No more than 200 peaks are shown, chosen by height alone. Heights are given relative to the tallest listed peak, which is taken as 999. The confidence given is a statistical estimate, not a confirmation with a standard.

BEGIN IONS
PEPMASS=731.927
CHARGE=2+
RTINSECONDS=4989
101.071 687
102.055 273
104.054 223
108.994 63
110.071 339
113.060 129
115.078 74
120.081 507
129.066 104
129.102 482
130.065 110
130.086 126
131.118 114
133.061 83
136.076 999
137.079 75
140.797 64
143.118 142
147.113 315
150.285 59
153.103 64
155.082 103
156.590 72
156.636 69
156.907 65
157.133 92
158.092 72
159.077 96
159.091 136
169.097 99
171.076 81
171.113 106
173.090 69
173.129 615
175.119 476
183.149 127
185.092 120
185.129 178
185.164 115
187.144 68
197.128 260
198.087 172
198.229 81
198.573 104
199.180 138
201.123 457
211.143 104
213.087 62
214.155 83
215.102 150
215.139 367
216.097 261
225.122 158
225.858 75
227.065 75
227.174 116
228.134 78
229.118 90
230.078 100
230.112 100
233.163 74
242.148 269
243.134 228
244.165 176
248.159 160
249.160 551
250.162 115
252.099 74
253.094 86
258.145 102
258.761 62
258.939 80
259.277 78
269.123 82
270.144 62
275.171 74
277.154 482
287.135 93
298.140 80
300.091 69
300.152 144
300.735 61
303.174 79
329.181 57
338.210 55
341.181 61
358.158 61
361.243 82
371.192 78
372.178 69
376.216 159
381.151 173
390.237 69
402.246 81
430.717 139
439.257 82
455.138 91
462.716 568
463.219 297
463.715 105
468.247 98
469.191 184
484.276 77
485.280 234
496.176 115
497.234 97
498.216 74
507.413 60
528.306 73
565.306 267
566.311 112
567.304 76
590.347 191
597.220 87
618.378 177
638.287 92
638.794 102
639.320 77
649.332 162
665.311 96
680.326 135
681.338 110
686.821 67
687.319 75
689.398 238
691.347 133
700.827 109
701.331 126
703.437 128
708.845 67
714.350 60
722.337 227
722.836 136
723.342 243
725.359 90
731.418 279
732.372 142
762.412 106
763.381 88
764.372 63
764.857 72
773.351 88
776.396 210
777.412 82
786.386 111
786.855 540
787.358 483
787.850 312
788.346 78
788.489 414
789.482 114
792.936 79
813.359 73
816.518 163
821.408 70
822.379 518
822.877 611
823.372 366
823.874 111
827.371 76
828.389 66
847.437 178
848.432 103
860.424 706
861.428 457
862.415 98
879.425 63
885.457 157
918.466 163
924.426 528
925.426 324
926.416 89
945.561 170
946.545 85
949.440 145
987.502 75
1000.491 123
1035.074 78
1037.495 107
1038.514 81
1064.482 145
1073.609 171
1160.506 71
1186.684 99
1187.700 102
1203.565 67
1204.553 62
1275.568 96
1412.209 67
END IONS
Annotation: 147.11 y1, 275.17 y2, 376.22 y3, 590.35 y5, 703.44 y6, 816.52 y7, 945.56 y8, 1073.61 y9, 1186.68 y10, 277.15 b2, 390.24 b3, 129.10 y1-18, 130.09 y1-17, 258.15 y2-17, 528.31 y9-18^2, 249.16 a2, 101.07 Imm-Q, 102.06 Imm-E, 136.08 Imm-Y, 137.08 Imm-Y M+1, 250.16 a2 M+1
Best candidate: LYLQELITITQK
Conf.: 99%
Explained intensity: 18%
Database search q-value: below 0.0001
Protein: Proteasome adapter and scaffold protein ECM29 (ECPAS, Q5VYK3)
Location: 1523-1534
Species: Homo sapiens
Precursor neutral mass: 1461.839 Da
Residues the ladder does not order: L1-Y2, T8-I9

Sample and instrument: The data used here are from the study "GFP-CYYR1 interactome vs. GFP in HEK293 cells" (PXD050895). Species sampled: Homo sapiens. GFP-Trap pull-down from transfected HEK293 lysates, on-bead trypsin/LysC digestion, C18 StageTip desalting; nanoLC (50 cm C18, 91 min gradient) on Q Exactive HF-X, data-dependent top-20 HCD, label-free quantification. Sample details: strain: HEK293; material: cell lysate; extract: GFP-Trap affinity pull-down. Digestion enzyme: trypsin. Mass spectrometer Q Exactive HF-X, fragmentation HCD.